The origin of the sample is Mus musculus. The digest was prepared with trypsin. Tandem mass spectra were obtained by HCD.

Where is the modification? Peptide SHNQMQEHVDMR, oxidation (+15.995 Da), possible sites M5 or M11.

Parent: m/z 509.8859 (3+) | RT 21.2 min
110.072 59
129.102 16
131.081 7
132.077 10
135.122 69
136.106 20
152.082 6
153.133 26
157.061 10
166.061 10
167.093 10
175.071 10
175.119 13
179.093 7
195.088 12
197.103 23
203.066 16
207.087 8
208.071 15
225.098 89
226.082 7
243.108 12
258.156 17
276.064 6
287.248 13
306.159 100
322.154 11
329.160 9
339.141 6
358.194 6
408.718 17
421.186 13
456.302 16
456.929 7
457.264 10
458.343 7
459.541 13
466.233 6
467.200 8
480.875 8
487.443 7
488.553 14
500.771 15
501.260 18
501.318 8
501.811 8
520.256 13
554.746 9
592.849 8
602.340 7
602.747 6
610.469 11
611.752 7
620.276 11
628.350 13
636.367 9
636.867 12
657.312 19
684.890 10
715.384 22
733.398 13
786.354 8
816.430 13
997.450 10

y2 at 306.159, y3 at 421.186 and y5 at 657.312 will fit M5 but will not fit M11. The site is M5, that is, SHNQM(ox)QEHVDMR.

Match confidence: high, 99%
What each peak is: 110.072 [immonium H], 175.119 [y1], 197.103 [a2], 207.087 [b2-H2O], 225.098 [b2], 306.159 [y2], 329.160 [y5++], 339.141 [b3], 421.186 [y3], 467.200 [b4], 480.875 [y11+++], 488.553 [precursor-CH4SO+++], 520.256 [y4], 602.747 [b10-H2O++], 611.752 [b10++], 657.312 [y5], 786.354 [y6], 997.450 [y8-CH4SO]